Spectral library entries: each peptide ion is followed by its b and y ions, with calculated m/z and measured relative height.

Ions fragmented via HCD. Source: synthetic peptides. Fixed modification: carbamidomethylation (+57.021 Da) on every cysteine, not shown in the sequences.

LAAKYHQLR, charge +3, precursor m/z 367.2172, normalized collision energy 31
BEGIN PEAKS
'716.3839': 1000 [y5]
'553.3205': 816 [y4]
'416.2616': 327 [y3]
'175.1190': 321 [y1]
'422.7430': 300 [y6 2+]
'458.2616': 272 [y7 2+]
'493.7802': 248 [y8 2+]
'277.1639': 236 [y4 2+]
'358.6956': 158 [y5 2+]
'844.4788': 138 [y6]
'288.2030': 118 [y2]
'185.1284': 86 [b2]
'915.5159': 20 [y7]
'812.4413': 8 [b7]
END PEAKS

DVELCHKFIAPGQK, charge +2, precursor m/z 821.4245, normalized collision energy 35
BEGIN PEAKS
'429.2456': 1000 [y4]
'344.1452': 417 [b3]
'147.1128': 416 [y1]
'215.1026': 287 [b2]
'500.2827': 284 [y5]
'882.4138': 200 [b7]
'1025.5891': 167 [y9]
'332.1928': 148 [y3]
'275.1714': 141 [y2]
'760.4352': 132 [y7]
'1213.6034': 123 [b10]
'1142.5663': 122 [b9]
'1029.4822': 118 [b8]
'1185.6198': 98 [y10]
'754.3188': 73 [b6]
END PEAKS

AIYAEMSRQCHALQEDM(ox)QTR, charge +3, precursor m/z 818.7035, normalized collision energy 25
BEGIN PEAKS
'709.8188': 1000 [b12 2+]
'766.3608': 961 [b13 2+]
'1053.9594': 794 [y17 2+]
'674.3003': 729 [b11 2+]
'1135.4910': 480 [y18 2+]
'1036.4728': 462 [y8]
'923.3887': 444 [y7]
'830.3901': 337 [b14 2+]
'551.2606': 306 [y4]
'1018.4408': 302 [y16 2+]
'1107.5099': 234 [y9]
'894.9114': 222 [b15 2+]
'952.4249': 196 [b16 2+]
'888.3992': 185 [y14 2+]
'185.1284': 168 [b2]
END PEAKS

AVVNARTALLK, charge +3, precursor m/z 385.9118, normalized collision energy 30
BEGIN PEAKS
'493.3113': 1000 [y9 2+]
'147.1128': 570 [y1]
'171.1128': 290 [b2]
'443.7771': 276 [y8 2+]
'260.1969': 226 [y2]
'542.8455': 158 [y10 2+]
'886.5469': 141 [y8]
'772.5040': 76 [y7]
'386.7556': 46 [y7 2+]
'373.2809': 20 [y3]
'545.3657': 10 [y5]
'985.6153': 7 [y9]
END PEAKS

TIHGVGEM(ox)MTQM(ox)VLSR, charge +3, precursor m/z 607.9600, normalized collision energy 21
BEGIN PEAKS
'749.3975': 1000 [y6]
'537.2413': 834 [b10 2+]
'621.3389': 734 [y5]
'421.1973': 592 [b8 2+]
'262.1510': 562 [y2]
'674.7883': 520 [b12 2+]
'850.4451': 490 [y7]
'425.7262': 476 [y7 2+]
'474.3035': 438 [y4]
'724.3226': 406 [b13 2+]
'841.3873': 390 [b8]
'780.8646': 365 [b14 2+]
'601.2706': 340 [b11 2+]
'486.7175': 277 [b9 2+]
'972.4277': 277 [b9]
'981.4856': 211 [y8]
'694.3519': 173 [b7]
'491.2464': 153 [y8 2+]
'175.1190': 135 [y1]
'804.3705': 117 [y14 2+]
'735.8411': 116 [y13 2+]
'564.7642': 109 [y9 2+]
'508.2878': 106 [b5]
'311.1731': 100 [y5 2+]
'352.1979': 97 [b3]
'1073.4755': 97 [b10]
'215.1390': 49 [b2]
'1201.5341': 49 [b11]
'629.2855': 44 [y10 2+]
'824.3806': 38 [b15 2+]
'657.7961': 33 [y11 2+]
END PEAKS

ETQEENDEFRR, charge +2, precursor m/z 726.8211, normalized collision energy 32
BEGIN PEAKS
'662.2998': 1000 [y10 2+]
'175.1190': 849 [y1]
'607.3311': 703 [y4]
'483.2254': 462 [y7 2+]
'418.7041': 435 [y6 2+]
'478.2885': 240 [y3]
'1278.5233': 209 [b10]
'611.7760': 154 [y9 2+]
'836.4009': 141 [y6]
'846.3112': 134 [b7]
'547.7467': 118 [y8 2+]
'359.1561': 109 [b3]
'488.1987': 99 [b4]
'1094.4861': 54 [y8]
'231.0975': 52 [b2]
'965.4435': 40 [y7]
END PEAKS

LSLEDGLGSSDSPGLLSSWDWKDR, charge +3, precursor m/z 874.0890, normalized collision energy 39
BEGIN PEAKS
'604.3202': 1000 [y4]
'175.1190': 833 [y1]
'1079.4905': 651 [y8]
'201.1234': 616 [b2]
'1192.5746': 523 [y9]
'1459.7328': 430 [y12]
'992.4584': 330 [y7]
'719.3471': 278 [y5]
'905.4265': 191 [y6]
'1362.6801': 185 [y11]
'418.2408': 180 [y3]
'290.1459': 168 [y2]
'1305.6586': 131 [y10]
'1546.7649': 87 [y13]
'728.3825': 78 [b7]
'615.2985': 59 [b6]
END PEAKS

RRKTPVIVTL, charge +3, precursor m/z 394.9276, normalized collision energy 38
BEGIN PEAKS
'369.7403': 1000 [b6 2+]
'426.2823': 902 [b7 2+]
'132.1019': 613 [y1]
'233.1496': 369 [y2]
'738.4733': 288 [b6]
'475.8165': 213 [b8 2+]
'320.2061': 108 [b5 2+]
'851.5574': 95 [b7]
'639.4049': 56 [b5]
'313.2095': 33 [b2]
'526.3404': 28 [b9 2+]
'441.3045': 22 [b3]
'445.3021': 22 [y4]
'157.1084': 17 [b2 2+]
'221.1559': 16 [b3 2+]
END PEAKS

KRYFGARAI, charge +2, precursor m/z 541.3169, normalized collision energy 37
BEGIN PEAKS
'797.4304': 1000 [y7]
'440.2510': 378 [b7 2+]
'634.3671': 297 [y6]
'487.2987': 289 [y5]
'477.2694': 274 [y8 2+]
'132.1019': 218 [y1]
'723.3937': 170 [b6]
'285.2033': 159 [b2]
'595.3351': 103 [b4]
'203.1390': 99 [y2]
END PEAKS

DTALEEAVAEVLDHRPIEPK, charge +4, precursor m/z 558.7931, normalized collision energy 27
BEGIN PEAKS
'702.3857': 1000 [y12 2+]
'851.9598': 559 [y15 2+]
'916.4811': 545 [y16 2+]
'649.0178': 501 [y17 3+]
'787.4385': 455 [y14 2+]
'672.6968': 443 [y18 3+]
'751.9199': 440 [y13 2+]
'217.0819': 382 [b2]
'666.8671': 325 [y11 2+]
'244.1656': 239 [y2]
'611.3231': 207 [y16 3+]
'288.1190': 155 [b3]
'602.3458': 141 [y10 2+]
'730.3254': 101 [b7]
'438.7561': 98 [y7 2+]
'568.3090': 85 [y15 3+]
'659.2883': 80 [b6]
END PEAKS